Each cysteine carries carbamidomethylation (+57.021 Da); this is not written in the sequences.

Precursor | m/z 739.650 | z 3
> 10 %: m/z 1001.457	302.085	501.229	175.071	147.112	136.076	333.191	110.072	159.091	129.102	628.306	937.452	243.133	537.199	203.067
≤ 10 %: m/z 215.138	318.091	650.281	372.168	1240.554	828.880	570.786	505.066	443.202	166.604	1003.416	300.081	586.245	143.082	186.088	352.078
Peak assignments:
147.112	y1
1001.457	y8
501.229	y8^2+
828.880	y14^2+
203.067	b2
318.091	b3
129.102	y1-H2O
937.452	y8-CH4SO
300.081	b3-H2O
175.071	a2
143.082	int. AA
186.088	int. NA
215.138	int. LE-CO
243.133	int. LE
372.168	int. AWN
443.202	int. NAAW
110.072	immonium H
159.091	immonium W
Rank 1: DSDDQNAAWNVPLEACM(ox)HK
Reliability: 90%
PTMs: oxidation on M17
Calculated mass: 2215.9263 Da
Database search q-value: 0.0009
Observed mass: 2215.928 Da
Order not fixed by the main ion series: D1-S2, D4-Q5, N6-V11, P12-H18

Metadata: Species of origin: Arabidopsis thaliana. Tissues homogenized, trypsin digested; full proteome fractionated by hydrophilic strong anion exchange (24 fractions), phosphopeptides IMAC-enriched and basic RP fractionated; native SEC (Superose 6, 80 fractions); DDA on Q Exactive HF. The proteins underwent trypsin digestion. Run on Q Exactive HF, fragmented with HCD.